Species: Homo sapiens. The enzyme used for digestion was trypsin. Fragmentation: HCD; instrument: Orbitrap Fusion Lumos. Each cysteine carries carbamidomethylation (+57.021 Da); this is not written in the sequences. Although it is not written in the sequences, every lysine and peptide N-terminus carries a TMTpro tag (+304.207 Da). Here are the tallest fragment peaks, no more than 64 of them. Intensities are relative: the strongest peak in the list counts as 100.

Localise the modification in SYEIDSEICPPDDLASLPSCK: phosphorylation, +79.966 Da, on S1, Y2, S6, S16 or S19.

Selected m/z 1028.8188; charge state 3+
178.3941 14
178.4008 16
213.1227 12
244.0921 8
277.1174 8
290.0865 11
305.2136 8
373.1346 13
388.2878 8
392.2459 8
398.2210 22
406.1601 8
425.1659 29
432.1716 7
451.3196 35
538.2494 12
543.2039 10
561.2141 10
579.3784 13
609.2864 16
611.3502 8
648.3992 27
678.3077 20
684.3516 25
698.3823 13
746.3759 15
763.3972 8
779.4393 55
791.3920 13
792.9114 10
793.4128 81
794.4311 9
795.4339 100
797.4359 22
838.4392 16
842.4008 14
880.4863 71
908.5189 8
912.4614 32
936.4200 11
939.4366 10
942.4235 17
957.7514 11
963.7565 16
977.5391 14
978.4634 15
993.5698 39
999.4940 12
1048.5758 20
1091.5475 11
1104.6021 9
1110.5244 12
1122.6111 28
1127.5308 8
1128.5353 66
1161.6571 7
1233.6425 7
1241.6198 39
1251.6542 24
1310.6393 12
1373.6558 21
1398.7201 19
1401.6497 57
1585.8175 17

site: S16 | peptide: SYEIDSEICPPDDLAS(ph)LPSCK. The site that agrees with y4++ at 398.2210, y3+ at 698.3823 and y4+ at 795.4339 is S16 and not S19. b7+ at 1128.5353, b8+ at 1241.6198 and b9+ at 1401.6497: consistent with S16, not with S6. b7+ at 1128.5353, b8+ at 1241.6198 and b9+ at 1401.6497 will fit S16 but will not fit Y2.

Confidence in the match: 99%
Assigned peaks:
y4+	795.43
y12-H3PO4++	793.41
b7+	1128.54
b9+	1401.65
b8+	1241.62
y1+	451.32
b5+	912.46
PPDD internal	425.17
b3+	684.35
y4++	398.22
b4+	797.44
a9+	1373.66
y7-H3PO4+	1048.58
y12-H3PO4+	1585.82
PPDDLA internal	609.29
y12++	842.40
y6-H3PO4+	977.54
y3+	698.38
b6+	999.49
PPDDL internal	538.25
b7-H2O+	1110.52
y2+	611.35
b1+	392.25
y5+	908.52
cleaved tag	305.21
y8-H3PO4+	1161.66